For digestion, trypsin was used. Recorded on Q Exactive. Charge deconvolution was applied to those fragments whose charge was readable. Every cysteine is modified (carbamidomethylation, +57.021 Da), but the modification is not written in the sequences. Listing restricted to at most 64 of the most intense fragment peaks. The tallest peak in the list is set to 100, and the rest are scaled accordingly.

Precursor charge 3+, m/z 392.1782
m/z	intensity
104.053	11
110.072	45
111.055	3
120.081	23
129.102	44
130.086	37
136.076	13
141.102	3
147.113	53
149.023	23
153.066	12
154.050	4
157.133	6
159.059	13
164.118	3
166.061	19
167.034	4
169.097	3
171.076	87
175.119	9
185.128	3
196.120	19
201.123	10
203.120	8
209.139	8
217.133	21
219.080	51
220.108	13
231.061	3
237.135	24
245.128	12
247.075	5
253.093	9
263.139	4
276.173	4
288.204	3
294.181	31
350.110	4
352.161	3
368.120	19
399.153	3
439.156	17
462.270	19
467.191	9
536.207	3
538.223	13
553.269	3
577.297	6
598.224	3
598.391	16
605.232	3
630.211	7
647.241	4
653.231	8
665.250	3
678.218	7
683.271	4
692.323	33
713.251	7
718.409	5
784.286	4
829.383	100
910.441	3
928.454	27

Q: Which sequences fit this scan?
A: DMVHDDAPFK (99%)

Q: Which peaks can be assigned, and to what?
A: 147.113 -> y1+; 294.181 -> y2+; 196.120 -> y3++; 462.270 -> y4+; 577.297 -> y5+; 692.323 -> y6+; 829.383 -> y7+; 928.454 -> y8+; 247.075 -> b2+; 598.224 -> b5+; 713.251 -> b6+; 784.286 -> b7+; 129.102 -> y1-H2O+; 130.086 -> y1-NH3+; 910.441 -> y8-H2O+; 219.080 -> a2+; 141.102 -> internal AP-CO; 169.097 -> internal AP; 209.139 -> internal VH-CO; 217.133 -> internal PF-CO; 231.061 -> internal DD; 237.135 -> internal VH; 245.128 -> internal PF; 253.093 -> internal HD; 352.161 -> internal VHD; 368.120 -> internal HDD; 399.153 -> internal DDAP; 439.156 -> internal HDDA; 467.191 -> internal VHDD; 104.053 -> M immonium; 110.072 -> H immonium; 120.081 -> F immonium

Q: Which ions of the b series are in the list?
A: b2, b5, b6 and b7.

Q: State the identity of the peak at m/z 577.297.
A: m/z 577.297 is labelled y5+, which refers to the last 5 residues (DAPFK), charge 1+.

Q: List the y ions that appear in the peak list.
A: y1, y2, y3, y4, y5, y6, y7 and y8.

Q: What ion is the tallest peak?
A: That peak, m/z 829.383, is y7+: the last 7 residues (HDDAPFK), charge 1+.